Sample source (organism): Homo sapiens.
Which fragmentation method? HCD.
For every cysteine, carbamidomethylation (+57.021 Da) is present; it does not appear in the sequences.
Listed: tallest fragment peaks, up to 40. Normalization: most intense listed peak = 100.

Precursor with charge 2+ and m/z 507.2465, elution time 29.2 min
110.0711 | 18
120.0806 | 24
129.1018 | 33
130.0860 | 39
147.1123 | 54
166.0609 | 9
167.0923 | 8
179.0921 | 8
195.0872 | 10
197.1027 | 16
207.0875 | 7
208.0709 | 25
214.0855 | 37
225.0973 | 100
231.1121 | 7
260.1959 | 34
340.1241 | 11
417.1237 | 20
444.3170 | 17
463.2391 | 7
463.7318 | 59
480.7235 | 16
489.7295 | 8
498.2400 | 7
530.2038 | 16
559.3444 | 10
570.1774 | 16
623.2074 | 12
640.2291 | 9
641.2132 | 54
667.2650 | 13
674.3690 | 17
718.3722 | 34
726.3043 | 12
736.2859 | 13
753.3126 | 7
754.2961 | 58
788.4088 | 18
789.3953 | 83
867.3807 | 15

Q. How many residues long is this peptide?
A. Its length is 9 residues.

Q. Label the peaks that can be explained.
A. {"147.11": "y1", "260.20": "y2", "444.32": "y4", "559.34": "y5", "674.37": "y6", "789.40": "y7", "463.73": "y8^2", "225.10": "b2", "340.12": "b3", "570.18": "b5", "641.21": "b6", "754.30": "b7", "867.38": "b8", "129.10": "y1-H2O", "130.09": "y1-NH3", "207.09": "b2-H2O", "623.21": "b6-H2O", "736.29": "b7-H2O", "197.10": "a2", "726.30": "a7", "498.24": "precursor-H2O^2", "417.12": "internal N(deam)DDA", "110.07": "immonium H"}

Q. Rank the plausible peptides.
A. SHN(deam)DDALLK
Match confidence: confident, 99%

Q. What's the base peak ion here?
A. Assignment for m/z 225.0973: b2, i.e. the first 2 residues (SH), charge 1+.